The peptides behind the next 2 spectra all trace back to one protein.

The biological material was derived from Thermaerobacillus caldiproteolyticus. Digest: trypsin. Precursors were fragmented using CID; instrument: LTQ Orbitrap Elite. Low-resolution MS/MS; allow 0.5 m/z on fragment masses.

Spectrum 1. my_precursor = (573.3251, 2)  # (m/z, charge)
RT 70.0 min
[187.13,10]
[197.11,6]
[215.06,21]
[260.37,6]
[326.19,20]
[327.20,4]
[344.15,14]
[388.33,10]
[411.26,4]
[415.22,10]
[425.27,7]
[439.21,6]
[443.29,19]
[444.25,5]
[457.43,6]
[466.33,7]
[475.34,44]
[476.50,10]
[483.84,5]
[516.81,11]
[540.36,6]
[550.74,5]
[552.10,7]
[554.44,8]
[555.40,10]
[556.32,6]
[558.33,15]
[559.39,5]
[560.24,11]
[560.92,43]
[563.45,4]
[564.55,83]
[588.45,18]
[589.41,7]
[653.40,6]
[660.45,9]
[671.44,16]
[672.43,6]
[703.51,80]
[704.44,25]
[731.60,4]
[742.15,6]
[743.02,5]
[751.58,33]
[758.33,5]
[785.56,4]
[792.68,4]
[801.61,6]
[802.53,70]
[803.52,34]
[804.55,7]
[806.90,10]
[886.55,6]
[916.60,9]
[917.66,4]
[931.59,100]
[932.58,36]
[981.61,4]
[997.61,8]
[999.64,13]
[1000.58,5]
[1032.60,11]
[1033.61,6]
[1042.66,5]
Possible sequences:
* LTEVDLSQIK (0.99)
Fragment matches: a2 187.13, b2-H2O 197.11, b2 215.06, y2 260.37, b3-H2O 326.19, b3 344.15, y3 388.33, a4 415.22, b4-H2O 425.27, b4 443.29, b4+i 444.25, y8^2 466.33, y4 475.34, y4+i 476.50, y9^2 516.81, b5-H2O 540.36, b5 558.33, b5+i 559.39, precursor-H2O^2 564.55, y5 588.45, y5+i 589.41, b6-H2O 653.40, b6 671.44, b6+i 672.43, y6 703.51, y6+i 704.44, b7 758.33, y7-NH3 785.56, y7 802.53, y7+i 803.52, b8 886.55, y8 931.59, y8+i 932.58, b9-H2O 981.61, b9 999.64, b9+i 1000.58, y9 1032.60, y9+i 1033.61

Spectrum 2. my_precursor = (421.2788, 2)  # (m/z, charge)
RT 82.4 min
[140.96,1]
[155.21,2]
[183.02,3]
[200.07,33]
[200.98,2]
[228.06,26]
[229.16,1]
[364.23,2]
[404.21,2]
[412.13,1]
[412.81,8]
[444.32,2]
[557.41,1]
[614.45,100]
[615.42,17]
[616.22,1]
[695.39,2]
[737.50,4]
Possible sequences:
* NIGLALIK (0.99)
Fragment matches: a2 200.07, b2 228.06, y4 444.32, y6 614.45, y6+i 615.42

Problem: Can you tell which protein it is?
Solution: Aminomethyltransferase (gcvT, A0A7V9Z3M7).

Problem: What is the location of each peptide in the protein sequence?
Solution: LTEVDLSQIK (158-167), NIGLALIK (324-331).

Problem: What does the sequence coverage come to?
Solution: Coverage: 18 of 364 residues, 5%.